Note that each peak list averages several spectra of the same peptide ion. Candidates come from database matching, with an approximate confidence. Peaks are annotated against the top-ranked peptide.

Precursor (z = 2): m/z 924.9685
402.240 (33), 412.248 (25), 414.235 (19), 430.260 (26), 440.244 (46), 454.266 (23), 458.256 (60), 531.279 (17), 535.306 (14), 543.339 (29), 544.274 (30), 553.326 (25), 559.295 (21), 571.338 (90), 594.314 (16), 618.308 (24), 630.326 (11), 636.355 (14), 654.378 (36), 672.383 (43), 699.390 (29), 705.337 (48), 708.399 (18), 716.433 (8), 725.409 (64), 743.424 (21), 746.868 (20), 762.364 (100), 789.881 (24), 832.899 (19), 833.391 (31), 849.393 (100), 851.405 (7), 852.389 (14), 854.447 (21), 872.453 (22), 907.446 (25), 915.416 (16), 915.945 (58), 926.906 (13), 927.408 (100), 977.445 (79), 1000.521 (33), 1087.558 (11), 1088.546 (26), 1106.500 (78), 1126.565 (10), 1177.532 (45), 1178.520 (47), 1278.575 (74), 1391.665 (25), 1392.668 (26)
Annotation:
y3	402.240
a5	430.260
b5-H2O	440.244
b5	458.256
y4	531.279
a6	543.339
b6-H2O	553.326
b6	571.338
y5	618.308
b7-H2O	654.378
b7	672.383
y6	705.337
b8-H2O	725.409
b8	743.424
y7	762.364
y16++	832.899
y16++ isotope	833.391
y8	849.393
b9-H2O	854.447
b9	872.453
prec-H2O++	915.945
y9	977.445
b10	1000.521
b11	1087.558
y10	1106.500
b12-H2O	1126.565
y11	1177.532
y11 isotope	1178.520
y12	1278.575
y13	1391.665
y13 isotope	1392.668
Possible identities:
1. ALSSVLTAEQSGSSENLR (99%)
Elemental formula: C75H129N23O31 | Matched intensity: 74% | Backbone bonds with an ion: 12 of 17

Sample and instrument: Taxonomy: Zea mays. Note that fragmentation was by CID.